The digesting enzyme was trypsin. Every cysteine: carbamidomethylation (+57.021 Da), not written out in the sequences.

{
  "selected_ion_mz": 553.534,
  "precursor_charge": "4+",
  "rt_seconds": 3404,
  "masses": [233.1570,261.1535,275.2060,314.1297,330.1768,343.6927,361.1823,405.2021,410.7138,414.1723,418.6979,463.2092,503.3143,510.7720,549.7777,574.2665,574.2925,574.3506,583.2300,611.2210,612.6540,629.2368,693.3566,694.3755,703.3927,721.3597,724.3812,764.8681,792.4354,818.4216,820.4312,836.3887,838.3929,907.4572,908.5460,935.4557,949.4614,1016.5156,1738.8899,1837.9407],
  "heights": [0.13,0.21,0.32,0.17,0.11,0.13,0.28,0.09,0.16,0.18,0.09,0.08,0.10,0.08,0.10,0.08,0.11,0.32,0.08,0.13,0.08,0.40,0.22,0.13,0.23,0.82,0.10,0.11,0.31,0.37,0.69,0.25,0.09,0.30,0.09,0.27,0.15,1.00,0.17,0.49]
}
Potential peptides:
#1 FLDPPLHEFVPTDEADIKK, probability 0.99
Chemical formula: C103H155N23O31
Monoisotopic mass: 2210.1259 Da
Share of listed intensity explained: 64%
Backbone bonds with an ion: 11 of 18
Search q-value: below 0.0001
Precursor neutral mass: 2210.107 Da
Marked peaks:
261.1535,b2
275.2060,y2
314.1297,int PTD
410.7138,b7 2+
414.1723,int HEF
503.3143,y4
549.7777,y10-NH3 2+
574.2925,int PPLHE
574.3506,y5
612.6540,y16 3+
629.2368,int PTDEAD
703.3927,y6
721.3597,int PPLHEF
792.4354,a7
818.4216,y7
820.4312,b7
949.4614,b8
1016.5156,y9
1738.8899,y15